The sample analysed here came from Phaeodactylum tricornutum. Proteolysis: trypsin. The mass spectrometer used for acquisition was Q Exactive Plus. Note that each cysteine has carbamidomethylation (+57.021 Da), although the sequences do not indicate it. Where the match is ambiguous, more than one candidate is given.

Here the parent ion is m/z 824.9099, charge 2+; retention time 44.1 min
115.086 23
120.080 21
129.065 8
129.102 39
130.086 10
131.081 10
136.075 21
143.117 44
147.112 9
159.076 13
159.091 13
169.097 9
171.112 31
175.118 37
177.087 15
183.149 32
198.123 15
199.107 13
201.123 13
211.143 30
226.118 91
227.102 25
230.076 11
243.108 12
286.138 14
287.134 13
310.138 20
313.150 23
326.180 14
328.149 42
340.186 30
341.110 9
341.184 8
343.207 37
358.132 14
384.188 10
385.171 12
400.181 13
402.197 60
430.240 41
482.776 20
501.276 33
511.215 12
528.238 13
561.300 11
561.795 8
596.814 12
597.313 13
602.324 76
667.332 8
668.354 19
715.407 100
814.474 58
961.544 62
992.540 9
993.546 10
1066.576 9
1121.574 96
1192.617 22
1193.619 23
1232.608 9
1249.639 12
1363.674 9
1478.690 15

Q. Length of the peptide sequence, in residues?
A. Residues: 15.

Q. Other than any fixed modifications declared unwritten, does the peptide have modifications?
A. None.

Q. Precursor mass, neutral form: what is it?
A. Using (m/z − 1.00728) × 2, the mass is 1647.805 Da.

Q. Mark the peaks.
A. 175.118 y(1) +R, 343.207 y(3) +PA, 430.240 y(4) +S, 501.276 y(5) +A, 602.324 y(6) +T, 715.407 y(7) +L, 814.474 y(8) +V, 961.544 y(9) +F, 1121.574 y(10) +C, 1249.639 y(11) +Q, 1363.674 y(12) +N, 1478.690 y(13) +D, 171.112 b(2) +AV, 286.138 b(3) +D, 400.181 b(4) +N, 528.238 b(5) +Q, 326.180 y(3)-NH3, 1232.608 y(11)-NH3, 511.215 b(5)-NH3, 143.117 a(2), 131.081 internal-AS-CO, 159.076 internal-AS, 169.097 internal-PA, 230.076 internal-DN, 243.108 internal-NQ, 358.132 internal-DNQ, 120.080 immonium F

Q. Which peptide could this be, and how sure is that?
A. AVDNQCFVLTASPAR (almost certain)

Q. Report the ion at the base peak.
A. The ion at m/z 715.407 is y(7), corresponding to the last 7 residues (LTASPAR), charge 1+.

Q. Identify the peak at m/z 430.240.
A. Ion y(4) is the peak at m/z 430.240: the last 4 residues (SPAR), charge 1+.

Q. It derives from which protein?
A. CN hydrolase domain-containing protein (PHATRDRAFT_15536, B7G9D1), residues 227 to 241.